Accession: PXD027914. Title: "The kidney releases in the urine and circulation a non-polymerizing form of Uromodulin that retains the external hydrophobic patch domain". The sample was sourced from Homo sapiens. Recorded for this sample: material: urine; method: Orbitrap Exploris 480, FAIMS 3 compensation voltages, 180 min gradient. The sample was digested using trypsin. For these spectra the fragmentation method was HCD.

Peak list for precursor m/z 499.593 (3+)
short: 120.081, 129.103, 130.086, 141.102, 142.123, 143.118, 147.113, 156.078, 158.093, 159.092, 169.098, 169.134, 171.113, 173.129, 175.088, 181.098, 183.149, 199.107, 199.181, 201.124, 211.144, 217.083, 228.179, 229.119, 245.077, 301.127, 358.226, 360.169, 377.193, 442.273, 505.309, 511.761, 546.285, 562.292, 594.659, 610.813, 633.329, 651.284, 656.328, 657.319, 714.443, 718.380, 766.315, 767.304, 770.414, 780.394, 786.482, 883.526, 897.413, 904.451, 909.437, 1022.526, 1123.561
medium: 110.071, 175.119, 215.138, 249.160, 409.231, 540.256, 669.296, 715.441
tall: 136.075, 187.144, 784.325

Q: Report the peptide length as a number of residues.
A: 12 amino acid residues.

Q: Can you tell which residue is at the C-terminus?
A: Arginine, symbol R.

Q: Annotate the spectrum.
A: 110.07: Imm-H; 120.08: Imm-F; 136.08: Imm-Y; 158.09: y1-NH3; 175.12: y1; 249.16: a2; 409.23: y3; 511.76: y8 2+; 546.29: y4; 562.29: y9 2+; 610.81: y10 2+; 633.33: y5; 780.39: y6; 909.44: y7; 1022.53: y8; 1123.56: y9

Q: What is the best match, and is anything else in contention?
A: {"YLPTLEFSHPHR": 0.99}

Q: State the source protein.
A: 5'-3' exonuclease PLD3 (PLD3, Q8IV08), residues 329 to 340.